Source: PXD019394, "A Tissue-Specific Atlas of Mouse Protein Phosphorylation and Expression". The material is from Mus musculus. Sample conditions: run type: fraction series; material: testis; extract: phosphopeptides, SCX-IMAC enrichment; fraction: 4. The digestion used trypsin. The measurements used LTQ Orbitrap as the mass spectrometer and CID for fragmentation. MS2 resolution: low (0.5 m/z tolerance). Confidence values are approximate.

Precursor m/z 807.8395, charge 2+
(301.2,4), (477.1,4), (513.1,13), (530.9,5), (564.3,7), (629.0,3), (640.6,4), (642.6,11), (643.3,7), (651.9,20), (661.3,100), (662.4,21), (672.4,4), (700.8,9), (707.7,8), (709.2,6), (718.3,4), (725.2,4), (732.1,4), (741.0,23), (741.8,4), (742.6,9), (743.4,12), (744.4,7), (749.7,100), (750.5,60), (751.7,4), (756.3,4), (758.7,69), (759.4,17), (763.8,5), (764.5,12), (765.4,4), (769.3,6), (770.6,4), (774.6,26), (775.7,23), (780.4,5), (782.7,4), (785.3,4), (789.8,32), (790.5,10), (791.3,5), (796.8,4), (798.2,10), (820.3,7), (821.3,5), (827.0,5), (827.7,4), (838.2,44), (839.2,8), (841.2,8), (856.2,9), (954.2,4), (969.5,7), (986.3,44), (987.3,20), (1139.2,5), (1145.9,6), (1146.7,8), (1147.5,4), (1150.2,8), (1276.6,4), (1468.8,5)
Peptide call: LTS[+79.9663]SC[+57.0215]PDLPSQSDK 70%; LTSS[+79.9663]C[+57.0215]PDLPSQSDK 30%
Organism: Mus musculus; Precursor neutral mass: 1613.664 Da
Peak assignments, taking the likeliest candidate:
477.1 → y4
564.3 → y5
629.0 → b5
651.9 → y12-H3PO4++
661.3 → y6
662.4 → y6 iso1
700.8 → y12++
743.4 → b7-H3PO4
744.4 → b7-H3PO4 iso1
756.3 → y7-H2O
758.7 → prec-H3PO4++
774.6 → y7
841.2 → b7
856.2 → b8-H3PO4
954.2 → b8
969.5 → y9-NH3
986.3 → y9
987.3 → y9 iso1
1146.7 → y10